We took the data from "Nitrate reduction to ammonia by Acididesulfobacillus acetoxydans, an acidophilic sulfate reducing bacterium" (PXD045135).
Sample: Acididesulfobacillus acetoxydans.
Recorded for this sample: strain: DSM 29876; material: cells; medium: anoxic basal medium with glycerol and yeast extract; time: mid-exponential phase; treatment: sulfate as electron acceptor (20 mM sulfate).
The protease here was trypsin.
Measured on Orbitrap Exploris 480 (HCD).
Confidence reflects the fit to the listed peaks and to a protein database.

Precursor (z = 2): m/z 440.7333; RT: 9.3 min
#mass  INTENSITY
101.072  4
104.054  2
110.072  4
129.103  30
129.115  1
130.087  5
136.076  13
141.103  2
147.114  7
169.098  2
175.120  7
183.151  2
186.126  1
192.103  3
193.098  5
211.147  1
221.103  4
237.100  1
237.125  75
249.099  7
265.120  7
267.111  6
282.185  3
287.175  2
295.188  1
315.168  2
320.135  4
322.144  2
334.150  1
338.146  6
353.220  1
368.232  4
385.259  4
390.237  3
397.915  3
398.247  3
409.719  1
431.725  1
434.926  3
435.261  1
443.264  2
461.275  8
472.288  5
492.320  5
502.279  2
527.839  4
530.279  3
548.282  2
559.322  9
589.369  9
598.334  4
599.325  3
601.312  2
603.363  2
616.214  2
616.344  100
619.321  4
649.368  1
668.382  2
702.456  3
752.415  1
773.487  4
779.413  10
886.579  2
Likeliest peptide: TYGSSPIR (prob. 0.99)
Modified residues: none
Formula: C38H61N11O13
Mass error: +8.0 ppm
Bonds covered: 6 of 7
Protein: Dihydroprymidine dehydrogenase domain II, 4Fe-4S cluster (DEACI_4127, A0A8S0WRH5)
Organism: Acididesulfobacillus acetoxydans
Interpreted peaks: 129.115 (R immonium) | 136.076 (Y immonium) | 175.120 (y1) | 183.151 (internal PI-CO) | 211.147 (internal PI) | 237.125 (a2) | 265.120 (b2) | 322.144 (b3) | 368.232 (y3-NH3) | 385.259 (y3) | 431.725 (precursor-H2O(2+)) | 472.288 (y4) | 559.322 (y5) | 598.334 (y6-H2O) | 599.325 (y6-NH3) | 616.344 (y6) | 779.413 (y7)
Probably co-isolated: EHAPLAIKASGVK [z=3] - 147.114 (y1) | 267.111 (b2) | 338.146 (b3) | 390.237 (y4) | 461.275 (y5) | 548.282 (b5) | 589.369 (y6) | 619.321 (b6) | 702.456 (y7) | 773.487 (y8) | 886.579 (y9)